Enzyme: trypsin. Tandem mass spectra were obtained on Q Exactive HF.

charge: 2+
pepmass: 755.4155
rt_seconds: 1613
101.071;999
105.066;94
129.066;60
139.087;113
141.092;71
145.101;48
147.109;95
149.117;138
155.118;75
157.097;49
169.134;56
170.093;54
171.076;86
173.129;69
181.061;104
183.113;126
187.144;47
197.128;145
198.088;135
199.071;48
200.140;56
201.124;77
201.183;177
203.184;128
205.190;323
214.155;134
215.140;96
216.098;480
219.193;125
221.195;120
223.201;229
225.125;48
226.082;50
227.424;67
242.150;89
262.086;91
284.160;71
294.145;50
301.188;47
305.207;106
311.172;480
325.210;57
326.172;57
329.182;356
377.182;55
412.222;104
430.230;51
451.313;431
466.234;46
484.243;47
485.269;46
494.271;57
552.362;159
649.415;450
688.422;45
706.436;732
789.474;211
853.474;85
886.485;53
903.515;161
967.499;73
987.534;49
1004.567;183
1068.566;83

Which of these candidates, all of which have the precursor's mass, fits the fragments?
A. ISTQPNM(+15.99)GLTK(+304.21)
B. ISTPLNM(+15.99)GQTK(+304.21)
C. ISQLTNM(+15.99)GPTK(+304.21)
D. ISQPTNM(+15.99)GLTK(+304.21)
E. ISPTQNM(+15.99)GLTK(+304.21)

Select C (ISQLTNM(+15.99)GPTK(+304.21)). Tally of matched b and y ions: 4 for A, 3 for B, 9 for C, 4 for D and 3 for E.

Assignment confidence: almost certain, 99%
Fragment ions: 451.313 = y1 +K(+304.21) | 552.362 = y2 +T | 649.415 = y3 +P | 706.436 = y4 +G | 853.474 = y5 +M(+15.99) | 967.499 = y6 +N | 1068.566 = y7 +T | 201.124 = b2 +IS | 329.182 = b3 +Q | 688.422 = y4-18 | 789.474 = y5-64 | 903.515 = y6-64 | 1004.567 = y7-64 | 183.113 = b2-18 | 311.172 = b3-18 | 173.129 = a2 | 301.188 = a3 | 430.230 = int SQLT | 101.071 = Imm-Q